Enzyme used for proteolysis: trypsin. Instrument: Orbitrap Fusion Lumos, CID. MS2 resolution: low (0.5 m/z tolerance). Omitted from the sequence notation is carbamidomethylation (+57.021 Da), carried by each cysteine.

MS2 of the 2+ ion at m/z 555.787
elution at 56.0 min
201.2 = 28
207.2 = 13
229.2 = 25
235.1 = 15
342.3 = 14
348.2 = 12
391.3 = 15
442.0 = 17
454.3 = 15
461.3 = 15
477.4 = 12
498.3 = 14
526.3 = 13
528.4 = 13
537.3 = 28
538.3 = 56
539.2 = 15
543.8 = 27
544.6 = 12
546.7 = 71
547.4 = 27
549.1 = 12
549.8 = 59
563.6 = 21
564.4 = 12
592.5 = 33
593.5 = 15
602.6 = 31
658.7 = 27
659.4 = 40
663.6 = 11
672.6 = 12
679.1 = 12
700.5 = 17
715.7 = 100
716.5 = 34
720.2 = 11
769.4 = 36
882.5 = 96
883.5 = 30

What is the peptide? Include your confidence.
DILDSLGYSK 99%

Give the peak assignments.
y8	882.5
prec-H2O^2+	546.7
y7	769.4
y8 13C	883.5
a2	201.2
b2	229.2
y8^2+	442.0
y4	454.3
b3	342.3
y9^2+	498.3
b5-H2O	526.3

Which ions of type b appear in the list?
b2 and b3.

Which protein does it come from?
Epoxide hydrolase 4 (Ephx4, Q6IE26), residues 151 to 160.